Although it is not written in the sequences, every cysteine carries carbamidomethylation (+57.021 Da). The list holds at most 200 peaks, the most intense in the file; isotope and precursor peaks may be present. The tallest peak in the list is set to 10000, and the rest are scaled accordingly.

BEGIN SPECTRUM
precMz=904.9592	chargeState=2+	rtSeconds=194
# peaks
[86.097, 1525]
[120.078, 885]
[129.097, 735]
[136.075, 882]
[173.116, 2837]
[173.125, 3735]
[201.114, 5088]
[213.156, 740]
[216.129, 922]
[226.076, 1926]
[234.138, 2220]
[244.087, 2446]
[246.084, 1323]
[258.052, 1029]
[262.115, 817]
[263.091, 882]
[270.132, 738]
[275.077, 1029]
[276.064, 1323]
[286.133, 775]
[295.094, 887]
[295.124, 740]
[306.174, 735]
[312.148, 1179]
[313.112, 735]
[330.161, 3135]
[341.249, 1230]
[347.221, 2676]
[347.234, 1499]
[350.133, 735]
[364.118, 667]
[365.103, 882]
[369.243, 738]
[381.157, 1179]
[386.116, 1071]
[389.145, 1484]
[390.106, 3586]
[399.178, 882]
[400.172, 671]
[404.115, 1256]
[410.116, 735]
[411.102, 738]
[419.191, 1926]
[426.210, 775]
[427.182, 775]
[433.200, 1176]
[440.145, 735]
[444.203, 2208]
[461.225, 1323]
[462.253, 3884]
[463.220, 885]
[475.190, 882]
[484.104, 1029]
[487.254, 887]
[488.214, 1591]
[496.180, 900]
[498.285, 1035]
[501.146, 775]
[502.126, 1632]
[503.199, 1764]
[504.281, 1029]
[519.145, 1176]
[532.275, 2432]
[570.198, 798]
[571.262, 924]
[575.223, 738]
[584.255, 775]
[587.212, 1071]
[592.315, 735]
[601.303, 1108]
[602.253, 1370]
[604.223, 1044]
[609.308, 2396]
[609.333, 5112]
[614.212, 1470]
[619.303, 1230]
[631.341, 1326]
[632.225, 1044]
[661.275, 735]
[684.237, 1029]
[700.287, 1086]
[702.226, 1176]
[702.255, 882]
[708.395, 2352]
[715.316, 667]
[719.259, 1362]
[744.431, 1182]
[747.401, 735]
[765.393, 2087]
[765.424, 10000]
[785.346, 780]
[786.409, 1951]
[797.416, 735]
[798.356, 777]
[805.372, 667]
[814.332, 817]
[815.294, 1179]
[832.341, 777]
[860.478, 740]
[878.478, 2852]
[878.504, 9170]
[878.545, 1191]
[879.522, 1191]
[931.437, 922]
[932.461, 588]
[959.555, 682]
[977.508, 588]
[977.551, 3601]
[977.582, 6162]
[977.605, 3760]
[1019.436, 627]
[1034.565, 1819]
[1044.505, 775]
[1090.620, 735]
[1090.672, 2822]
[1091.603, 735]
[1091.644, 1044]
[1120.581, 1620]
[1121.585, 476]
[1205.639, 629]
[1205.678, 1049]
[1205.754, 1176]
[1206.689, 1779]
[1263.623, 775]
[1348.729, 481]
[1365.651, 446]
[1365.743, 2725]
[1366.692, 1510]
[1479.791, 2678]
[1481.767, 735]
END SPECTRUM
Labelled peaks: 86.10 imm(L/I), 120.08 imm(F), 173.13 a2, 330.16 b3, 347.23 y3, 390.11 int. NCD, 419.19 int. GVFD, 427.18 b4-NH3, 444.20 b4, 462.25 y4, 463.22 int. FDLS, 587.21 b5-NH3, 609.33 y5, 702.23 b6-NH3, 708.40 y6, 719.26 b6, 747.40 y7-H2O, 765.42 y7, 814.33 b7-H2O, 832.34 b7, 860.48 y8-H2O, 878.50 y8, 931.44 b8, 959.56 y9-H2O, 977.58 y9, 1044.51 b9, 1090.67 y10, 1205.68 y11
Leading candidate: SLENCDIVLGVFDLSK
Posterior probability: 99%
Mods: only the fixed ones
Molecular formula: C79H129N19O27S
Mass error: +0.7 ppm
Explained intensity: 36%
Cleavages seen: 11 of 15
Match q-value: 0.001
Neutral mass: 1807.904 Da
Order not fixed by the main ion series: S1-E3, L14-K16

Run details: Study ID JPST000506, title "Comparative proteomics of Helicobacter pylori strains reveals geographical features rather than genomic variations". Conditions of this sample: organism: Helicobacter pylori. The enzyme used for digestion was trypsin.